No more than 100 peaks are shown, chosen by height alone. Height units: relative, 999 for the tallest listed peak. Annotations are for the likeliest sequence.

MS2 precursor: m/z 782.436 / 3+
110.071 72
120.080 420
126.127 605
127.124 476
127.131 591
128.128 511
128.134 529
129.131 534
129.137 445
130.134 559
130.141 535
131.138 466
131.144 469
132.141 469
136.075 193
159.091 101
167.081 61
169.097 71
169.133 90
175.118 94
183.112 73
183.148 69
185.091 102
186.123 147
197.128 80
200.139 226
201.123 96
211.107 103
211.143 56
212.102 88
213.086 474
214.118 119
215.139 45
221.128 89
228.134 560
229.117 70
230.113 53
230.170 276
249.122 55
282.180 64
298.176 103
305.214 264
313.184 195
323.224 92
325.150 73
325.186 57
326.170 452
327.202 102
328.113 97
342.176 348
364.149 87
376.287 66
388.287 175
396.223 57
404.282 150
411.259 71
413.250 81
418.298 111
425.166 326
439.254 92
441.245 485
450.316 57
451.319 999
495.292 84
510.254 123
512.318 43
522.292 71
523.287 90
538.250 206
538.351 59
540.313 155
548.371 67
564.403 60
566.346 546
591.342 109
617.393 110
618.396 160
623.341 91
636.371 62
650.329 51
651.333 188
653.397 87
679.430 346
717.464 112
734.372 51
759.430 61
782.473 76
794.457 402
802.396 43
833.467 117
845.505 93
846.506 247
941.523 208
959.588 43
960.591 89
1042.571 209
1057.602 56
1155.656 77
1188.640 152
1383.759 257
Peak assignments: 120.080 -> immonium F, 126.127 -> reporter, 127.124 -> reporter, 127.131 -> reporter, 128.128 -> reporter, 128.134 -> reporter, 129.131 -> reporter, 129.137 -> reporter, 130.134 -> reporter, 130.141 -> reporter, 131.138 -> reporter, 131.144 -> reporter, 132.141 -> reporter, 183.148 -> internal IP-28, 185.091 -> internal PD-28, 186.123 -> internal NV-28, 197.128 -> internal LT-18, 200.139 -> a2, 201.123 -> internal DI-28, 211.107 -> b2-17, 211.143 -> internal IP, 213.086 -> internal PD, 214.118 -> internal NV, 215.139 -> internal LT, 221.128 -> internal TF-28, 228.134 -> b2, 229.117 -> internal DI, 249.122 -> internal TF, 305.214 -> intact tag, 313.184 -> internal NVV, 325.150 -> b3-17, 326.170 -> internal IPD, 327.202 -> internal LNV, 328.113 -> internal DPD, 342.176 -> b3, 364.149 -> internal TFD, 413.250 -> a4, 425.166 -> internal PDPD, 439.254 -> internal PDIL, 441.245 -> b4, 451.319 -> y1, 512.318 -> a5, 523.287 -> b5-17, 538.250 -> internal PDPDI, 540.313 -> b5, 566.346 -> y2, 636.371 -> b6-17, 651.333 -> internal PDPDIL, 653.397 -> b6, 679.430 -> y3, 794.457 -> y4, 941.523 -> y5, 1042.571 -> y6, 1155.656 -> y7, 1383.759 -> y9
First choice: NLNVVIPDPDILTFDLDK(+304.21)
Posterior probability: 0.99
Alternative assignments: none
Modified residues: a TMTpro tag on K18 | Intensity explained: 78% | Organism: Mus musculus | Residues whose order the peaks leave open: N1-L2, P7-P9, D10-I11

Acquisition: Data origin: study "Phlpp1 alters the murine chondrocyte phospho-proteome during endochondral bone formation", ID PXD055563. Organism: Mus musculus. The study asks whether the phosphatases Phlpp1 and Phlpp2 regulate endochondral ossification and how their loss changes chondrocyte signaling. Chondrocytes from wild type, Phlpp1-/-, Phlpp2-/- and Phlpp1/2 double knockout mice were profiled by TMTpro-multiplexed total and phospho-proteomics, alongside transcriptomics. Sample conditions: material: chondrocytes; extract: total protein (unenriched); fraction: 12. Proteolytic enzyme: trypsin. Acquisition instrument: Orbitrap Fusion Lumos.